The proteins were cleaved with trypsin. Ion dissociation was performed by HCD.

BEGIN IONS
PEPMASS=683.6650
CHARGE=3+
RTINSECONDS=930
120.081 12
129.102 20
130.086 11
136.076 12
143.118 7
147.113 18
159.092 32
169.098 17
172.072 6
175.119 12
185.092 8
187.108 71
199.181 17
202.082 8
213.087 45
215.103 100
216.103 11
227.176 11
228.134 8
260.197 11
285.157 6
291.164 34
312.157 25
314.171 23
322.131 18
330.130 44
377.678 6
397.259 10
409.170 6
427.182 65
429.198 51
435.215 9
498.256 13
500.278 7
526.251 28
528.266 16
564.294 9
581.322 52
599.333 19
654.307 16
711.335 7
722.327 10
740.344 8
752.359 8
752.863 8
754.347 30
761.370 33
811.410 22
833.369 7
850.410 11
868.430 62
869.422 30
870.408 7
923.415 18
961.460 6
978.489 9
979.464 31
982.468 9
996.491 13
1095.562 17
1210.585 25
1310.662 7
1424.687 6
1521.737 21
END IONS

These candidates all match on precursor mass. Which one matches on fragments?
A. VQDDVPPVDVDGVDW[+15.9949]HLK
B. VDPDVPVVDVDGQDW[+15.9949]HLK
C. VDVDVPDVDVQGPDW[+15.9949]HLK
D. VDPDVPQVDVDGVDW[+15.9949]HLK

C.

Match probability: 85%
Assigned peaks: 147.11 is y1+, 260.20 is y2+, 397.26 is y3+, 599.33 is y4+, 811.41 is y6+, 868.43 is y7+, 996.49 is y8+, 1095.56 is y9+, 1210.59 is y10+, 1424.69 is y12+, 1521.74 is y13+, 761.37 is y13++, 215.10 is b2+, 314.17 is b3+, 429.20 is b4+, 528.27 is b5+, 740.34 is b7+, 129.10 is y1-H2O+, 130.09 is y1-NH3+, 581.32 is y4-H2O+, 979.46 is y8-NH3+, 752.36 is y13-H2O++, 752.86 is y13-NH3++, 187.11 is a2+, 185.09 is internal-PD-CO, 213.09 is internal-PD, 228.13 is internal-VQ, 285.16 is internal-VQG, 312.16 is internal-DVP, 330.13 is internal-DVD, 427.18 is internal-DVPD, 526.25 is internal-PDVDV, 654.31 is internal-PDVDVQ, 159.09 is Imm-W